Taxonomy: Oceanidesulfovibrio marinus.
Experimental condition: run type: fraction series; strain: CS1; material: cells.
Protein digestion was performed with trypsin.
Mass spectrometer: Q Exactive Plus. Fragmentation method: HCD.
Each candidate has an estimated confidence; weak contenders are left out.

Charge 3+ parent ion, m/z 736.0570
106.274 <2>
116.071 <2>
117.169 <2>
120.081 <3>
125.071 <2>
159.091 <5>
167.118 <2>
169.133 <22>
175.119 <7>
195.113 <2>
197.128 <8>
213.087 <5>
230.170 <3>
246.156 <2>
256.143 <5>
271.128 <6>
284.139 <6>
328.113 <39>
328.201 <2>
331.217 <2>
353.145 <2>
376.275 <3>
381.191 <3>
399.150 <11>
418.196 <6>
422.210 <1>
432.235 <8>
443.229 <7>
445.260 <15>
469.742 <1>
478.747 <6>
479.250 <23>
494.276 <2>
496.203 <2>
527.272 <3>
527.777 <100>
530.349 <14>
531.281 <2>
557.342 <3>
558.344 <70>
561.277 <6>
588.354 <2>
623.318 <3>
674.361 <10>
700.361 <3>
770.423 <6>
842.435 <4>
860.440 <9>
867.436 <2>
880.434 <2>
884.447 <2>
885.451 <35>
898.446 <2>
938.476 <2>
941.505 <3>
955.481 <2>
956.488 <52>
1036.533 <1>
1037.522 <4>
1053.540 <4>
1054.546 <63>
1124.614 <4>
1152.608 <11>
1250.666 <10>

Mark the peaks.
y1	175.119
y2	246.156
y3	432.235
y4	561.277
y5	674.361
y6	860.440
y7++	479.250
y8	1054.546
y8++	527.777
y10	1250.666
y16++	938.476
b1	331.217
b2	445.260
b3	558.344
b5	770.423
b6	885.451
b7	956.488
b8	1053.540
b9	1152.608
y6-H2O	842.435
y6-NH3++	422.210
y8-NH3	1037.522
b6-H2O	867.436
a3	530.349
a9	1124.614
int. PP-CO	167.118
int. PV-CO	169.133
int. PP	195.113
int. PV	197.128
int. PD	213.087
int. PW-CO	256.143
int. PW	284.139
int. PDD	328.113
int. PPW	381.191
int. PDDA	399.150
int. PPWL	494.276
int. PDDAP	496.203
int. PPWLE	623.318
Imm-W	159.091
whole tag	230.170

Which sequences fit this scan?
1. (+229.16)-TNIPDDAPVPPWLEWAR: 99%